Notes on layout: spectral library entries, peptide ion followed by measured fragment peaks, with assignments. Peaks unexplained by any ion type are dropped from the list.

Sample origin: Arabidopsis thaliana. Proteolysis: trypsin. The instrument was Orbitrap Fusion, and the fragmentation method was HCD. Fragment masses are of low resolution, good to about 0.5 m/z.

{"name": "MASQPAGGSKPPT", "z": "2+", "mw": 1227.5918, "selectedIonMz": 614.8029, "data": [[203.11,34,"b(2)"],[217.22,11,"y(2)"],[272.13,5,"b(3)-H2O"],[314.23,56,"y(3)"],[400.24,14,"b(4)-H2O"],[406.58,37,"y(9)++"],[418.27,10,"b(4)"],[419.26,2,"b(4) iso1"],[442.38,6,"y(4)"],[461.54,14,"y(10)-H2O++"],[497.28,4,"b(5)-H2O"],[498.38,67,"b(5)-NH3"],[499.53,17,"b(5)-NH3 iso1"],[529.45,3,"y(5)"],[643.46,19,"y(7)"],[644.56,6,"y(7) iso1"],[714.56,15,"y(8)"],[715.58,5,"y(8) iso1"],[793.61,5,"y(9)-H2O"],[811.63,100,"y(9)"],[812.73,42,"y(9) iso1"],[922.66,3,"y(10)-NH3"],[1012.72,2,"b(11)"]]}
Confidence: very high, 99%